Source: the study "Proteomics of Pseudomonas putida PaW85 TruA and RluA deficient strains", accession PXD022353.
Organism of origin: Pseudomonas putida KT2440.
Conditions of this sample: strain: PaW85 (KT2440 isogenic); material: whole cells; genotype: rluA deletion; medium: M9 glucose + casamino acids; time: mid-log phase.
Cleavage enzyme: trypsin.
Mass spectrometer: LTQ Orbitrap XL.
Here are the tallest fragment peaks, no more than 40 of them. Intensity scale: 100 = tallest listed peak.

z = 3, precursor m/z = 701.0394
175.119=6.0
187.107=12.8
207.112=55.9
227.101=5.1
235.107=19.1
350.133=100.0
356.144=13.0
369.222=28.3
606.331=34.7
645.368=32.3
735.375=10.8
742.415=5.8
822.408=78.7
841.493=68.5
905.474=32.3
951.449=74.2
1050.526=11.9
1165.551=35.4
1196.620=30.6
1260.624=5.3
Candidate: KRDTLQYPEEPVYLPPR
Posterior probability: 90%
Other possibilities: -
Molecular formula: C96H149N25O28
Calculated monoisotopic mass: 2100.1004 Da
Precursor mass error: -1.9 ppm
Matched intensity: 35%
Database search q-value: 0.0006
Protein match: NADH-quinone oxidoreductase subunit I (nuoI, Q88FH0)
Residues: 29-45
Order not fixed by the main ion series: K1-Q6, P8-E10, P11-V12, Y13-L14
Peak identities: y1 (175.119), internal PEE (356.144), y3 (369.222), y5 (645.368), y12-H2O^2+ (735.375), b6 (742.415), y7 (841.493), b7 (905.474), y10 (1196.620), b10 (1260.624)
Likely also present: AYDVESEGGVAFR [z=2] - b2 (235.107), b3 (350.133), y6 (606.331), y8 (822.408), y9 (951.449)